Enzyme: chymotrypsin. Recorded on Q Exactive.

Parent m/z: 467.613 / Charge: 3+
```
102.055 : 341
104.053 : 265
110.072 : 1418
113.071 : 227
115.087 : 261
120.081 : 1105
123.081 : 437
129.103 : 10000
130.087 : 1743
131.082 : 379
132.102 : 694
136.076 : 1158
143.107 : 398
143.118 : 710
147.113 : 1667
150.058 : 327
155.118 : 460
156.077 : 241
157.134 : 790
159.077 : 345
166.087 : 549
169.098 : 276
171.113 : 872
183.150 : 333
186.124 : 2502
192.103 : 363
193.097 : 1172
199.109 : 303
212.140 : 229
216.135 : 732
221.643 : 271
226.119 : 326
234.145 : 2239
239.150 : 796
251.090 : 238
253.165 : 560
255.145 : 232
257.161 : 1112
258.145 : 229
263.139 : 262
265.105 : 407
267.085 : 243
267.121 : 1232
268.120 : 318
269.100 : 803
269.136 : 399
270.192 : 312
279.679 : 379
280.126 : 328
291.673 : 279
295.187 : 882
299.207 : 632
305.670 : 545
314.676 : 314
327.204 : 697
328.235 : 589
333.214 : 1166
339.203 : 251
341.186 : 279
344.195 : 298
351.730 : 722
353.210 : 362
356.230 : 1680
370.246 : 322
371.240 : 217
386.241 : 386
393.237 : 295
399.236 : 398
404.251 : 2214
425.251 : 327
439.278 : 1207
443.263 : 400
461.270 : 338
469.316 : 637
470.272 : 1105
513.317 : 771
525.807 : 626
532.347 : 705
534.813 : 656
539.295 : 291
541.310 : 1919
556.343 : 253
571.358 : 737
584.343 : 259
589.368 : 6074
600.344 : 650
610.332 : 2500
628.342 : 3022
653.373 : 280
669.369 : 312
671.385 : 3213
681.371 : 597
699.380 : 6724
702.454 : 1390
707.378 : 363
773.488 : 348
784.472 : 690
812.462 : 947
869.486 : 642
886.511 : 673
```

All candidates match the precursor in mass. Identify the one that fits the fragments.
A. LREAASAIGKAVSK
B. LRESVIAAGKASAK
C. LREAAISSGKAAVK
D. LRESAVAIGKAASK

Answer A: LREAASAIGKAVSK. b and y ions that find a matching peak: 21 for A, 4 for B, 5 for C and 6 for D.

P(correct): 0.99
Fragment assignments: 102.055 E immonium, 129.103 y1-18, 130.087 y1-17, 131.082 internal AS-28, 143.118 internal IG-28, 147.113 y1, 159.077 internal AS, 171.113 internal IG, 186.124 internal GK, 216.135 y2-18, 234.145 y2, 253.165 b2-17, 257.161 internal GKA, 258.145 internal AVS, 270.192 b2, 295.187 y6^2+, 299.207 internal IGK, 305.670 b6-18^2+, 314.676 b6^2+, 333.214 y3, 341.186 b7-18^2+, 351.730 y7^2+, 356.230 internal GKAV, 370.246 internal AIGK, 371.240 a3, 386.241 y4-18, 399.236 b3, 404.251 y4, 470.272 b4, 513.317 a5, 525.807 b11-18^2+, 532.347 y5, 534.813 b11^2+, 541.310 b5, 571.358 y6-18, 584.343 b12^2+, 589.368 y6, 600.344 a6, 610.332 b6-18, 628.342 b6, 671.385 a7, 681.371 b7-18, 699.380 b7, 702.454 y7, 773.488 y8, 784.472 a8, 812.462 b8, 869.486 b9